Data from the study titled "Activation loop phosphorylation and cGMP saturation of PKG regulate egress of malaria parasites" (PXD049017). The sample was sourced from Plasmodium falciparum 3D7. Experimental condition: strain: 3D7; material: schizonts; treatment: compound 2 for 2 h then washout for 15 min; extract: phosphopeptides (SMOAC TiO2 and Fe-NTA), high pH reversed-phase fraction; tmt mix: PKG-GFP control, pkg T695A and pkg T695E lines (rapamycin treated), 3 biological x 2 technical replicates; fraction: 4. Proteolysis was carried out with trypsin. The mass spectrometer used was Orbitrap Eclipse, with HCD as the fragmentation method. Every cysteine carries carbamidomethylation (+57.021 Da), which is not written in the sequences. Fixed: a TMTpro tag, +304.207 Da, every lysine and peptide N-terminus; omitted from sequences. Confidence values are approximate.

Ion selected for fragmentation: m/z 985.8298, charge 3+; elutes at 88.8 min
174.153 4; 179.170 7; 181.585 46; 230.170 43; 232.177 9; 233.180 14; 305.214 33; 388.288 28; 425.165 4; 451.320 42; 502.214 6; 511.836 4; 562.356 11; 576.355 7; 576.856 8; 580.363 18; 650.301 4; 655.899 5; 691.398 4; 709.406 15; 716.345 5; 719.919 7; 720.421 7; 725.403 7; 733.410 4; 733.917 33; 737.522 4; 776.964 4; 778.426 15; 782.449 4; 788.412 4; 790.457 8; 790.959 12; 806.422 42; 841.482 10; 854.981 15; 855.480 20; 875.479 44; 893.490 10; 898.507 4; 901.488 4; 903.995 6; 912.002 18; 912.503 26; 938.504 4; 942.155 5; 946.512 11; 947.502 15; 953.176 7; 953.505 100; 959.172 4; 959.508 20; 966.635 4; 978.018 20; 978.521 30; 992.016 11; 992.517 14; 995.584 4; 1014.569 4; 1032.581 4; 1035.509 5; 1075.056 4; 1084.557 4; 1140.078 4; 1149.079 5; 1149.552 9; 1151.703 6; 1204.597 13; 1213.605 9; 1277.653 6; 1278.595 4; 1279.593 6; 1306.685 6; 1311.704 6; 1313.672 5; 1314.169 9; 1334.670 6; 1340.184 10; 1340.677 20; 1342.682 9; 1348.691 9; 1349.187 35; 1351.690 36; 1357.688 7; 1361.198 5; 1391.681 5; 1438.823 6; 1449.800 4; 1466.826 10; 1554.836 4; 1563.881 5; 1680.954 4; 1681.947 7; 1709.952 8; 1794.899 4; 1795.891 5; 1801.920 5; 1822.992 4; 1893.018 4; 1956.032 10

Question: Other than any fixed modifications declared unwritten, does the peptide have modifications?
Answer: Modified: yes (phosphorylation on S12).

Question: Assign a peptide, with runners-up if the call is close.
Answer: KREEWEIENCPS(+79.97)EEK
How sure: confident

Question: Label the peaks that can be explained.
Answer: tag ion (305.214); y1 (451.320); b3^2 (511.836); y2-18 (562.356); b4^2 (576.355); b4^2 isotope (576.856); y2 (580.363); y3-18 (691.398); y3 (709.406); b6-17^2 (725.403); b6^2 (733.917); b1 (737.522); y4-98 (778.426); b7^2 (790.457); b7^2 isotope (790.959); b8^2 (854.981); b8^2 isotope (855.480); y5-98 (875.479); b9^2 (912.002); b9^2 isotope (912.503); p-98^3 (953.176); b10^2 (992.016); b10^2 isotope (992.517); y6-98 (1035.509); b12-98^2 (1075.056); y7-98 (1149.552); b4 (1151.703); y8-98 (1278.595); y8-98 isotope (1279.593); y9-98 (1391.681); a6 (1438.823); b6-17 (1449.800); b6 (1466.826); b9 (1822.992)

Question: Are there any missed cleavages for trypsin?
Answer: 2 missed, following K1 and R2.

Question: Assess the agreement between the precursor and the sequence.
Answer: The expected m/z is 985.8295, making the error +0.3 ppm.

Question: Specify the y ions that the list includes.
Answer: y1, y2 and y3.

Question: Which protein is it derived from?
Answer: Vacuolar iron transporter (VIT, Q8I5I0), residues 111 to 125.